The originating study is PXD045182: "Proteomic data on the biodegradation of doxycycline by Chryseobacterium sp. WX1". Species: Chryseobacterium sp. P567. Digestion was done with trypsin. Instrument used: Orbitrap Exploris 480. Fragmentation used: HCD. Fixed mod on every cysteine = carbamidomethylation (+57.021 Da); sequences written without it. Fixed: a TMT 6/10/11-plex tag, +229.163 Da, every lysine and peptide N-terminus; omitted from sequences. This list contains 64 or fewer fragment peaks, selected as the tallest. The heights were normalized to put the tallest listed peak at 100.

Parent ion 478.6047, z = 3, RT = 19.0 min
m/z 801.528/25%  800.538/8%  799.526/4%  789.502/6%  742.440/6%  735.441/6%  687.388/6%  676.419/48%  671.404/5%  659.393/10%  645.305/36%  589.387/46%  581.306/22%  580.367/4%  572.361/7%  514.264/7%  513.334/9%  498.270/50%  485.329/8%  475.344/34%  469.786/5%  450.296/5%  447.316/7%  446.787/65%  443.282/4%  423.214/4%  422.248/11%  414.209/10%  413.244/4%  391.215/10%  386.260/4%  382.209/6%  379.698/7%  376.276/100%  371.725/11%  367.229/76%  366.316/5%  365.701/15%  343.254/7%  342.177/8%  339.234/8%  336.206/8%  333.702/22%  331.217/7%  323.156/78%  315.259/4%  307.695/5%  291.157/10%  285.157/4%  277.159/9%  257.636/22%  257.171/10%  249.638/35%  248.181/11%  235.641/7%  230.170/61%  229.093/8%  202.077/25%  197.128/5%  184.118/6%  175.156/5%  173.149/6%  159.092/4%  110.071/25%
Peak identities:
- 376.276: y1+
- 475.344: y2+
- 589.387: y3+
- 676.419: y4+
- 789.502: y5+
- 367.229: b1+
- 184.118: b1++
- 498.270: b2+
- 249.638: b2++
- 645.305: b3+
- 323.156: b3++
- 379.698: b4++
- 423.214: b5++
- 572.361: y3-NH3+
- 659.393: y4-NH3+
- 581.306: b3-CH4SO+
- 414.209: b5-H2O++
- 339.234: a1+
- 110.071: immonium H
- 230.170: cleaved tag
Candidates, best first:
1) HMM(+15.99)ISNVK - favoured
2) HM(+15.99)MISNVK - outside chance
These differ only in where the modification sits.
Neutral mass: 1432.792 Da